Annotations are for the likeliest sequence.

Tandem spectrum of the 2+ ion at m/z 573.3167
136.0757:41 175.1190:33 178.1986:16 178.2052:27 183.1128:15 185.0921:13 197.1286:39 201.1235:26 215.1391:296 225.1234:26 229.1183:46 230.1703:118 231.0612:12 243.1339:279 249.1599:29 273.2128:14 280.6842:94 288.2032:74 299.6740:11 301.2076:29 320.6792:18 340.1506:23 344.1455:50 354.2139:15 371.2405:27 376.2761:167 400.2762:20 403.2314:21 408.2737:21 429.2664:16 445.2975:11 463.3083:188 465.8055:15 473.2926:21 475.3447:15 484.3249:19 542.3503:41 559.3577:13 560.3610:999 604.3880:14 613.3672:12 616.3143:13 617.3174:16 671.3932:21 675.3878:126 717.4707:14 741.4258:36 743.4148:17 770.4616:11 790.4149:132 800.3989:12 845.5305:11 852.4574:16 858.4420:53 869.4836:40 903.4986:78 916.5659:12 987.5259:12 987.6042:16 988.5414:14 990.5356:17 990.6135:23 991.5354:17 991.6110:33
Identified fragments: 560.3610 -> y3 | 215.1391 -> a2 | 243.1339 -> b2 | 463.3083 -> y2 | 376.2761 -> y1 | 790.4149 -> y5 | 675.3878 -> y4 | 230.1703 -> cleaved tag | 903.4986 -> y6 | 344.1455 -> int(LDD) | 229.1183 -> int(LD) | 542.3503 -> y3-H2O | 201.1235 -> int(LD-CO) | 225.1234 -> b2-H2O | 185.0921 -> int(PS) | 231.0612 -> int(DD) | 445.2975 -> y2-H2O
Possible sequences: {"LELDDPSK(tmt)": "firm"}
PTMs: a TMT 6/10/11-plex tag on K8; Precursor mass error: +0.9 ppm; Backbone bonds with an ion: 6 of 7; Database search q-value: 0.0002; From protein: Acetyl-CoA carboxylase 2 (Acacb, E9Q4Z2); Location: 951-958

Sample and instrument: Sample: Mus musculus. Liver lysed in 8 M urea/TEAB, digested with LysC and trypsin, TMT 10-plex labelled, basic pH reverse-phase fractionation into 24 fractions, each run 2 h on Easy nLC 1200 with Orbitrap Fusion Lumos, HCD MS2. Conditions of this sample: run type: fraction series; material: liver; genotype: Hlcs floxed; time: 24 h fasted; tmt mix: eGFP-injected control and iCre-injected Hlcs liver knockout; fraction: 4. The peptides come from proteins digested with trypsin. Spectra were acquired by HCD fragmentation; the instrument was Orbitrap Fusion Lumos.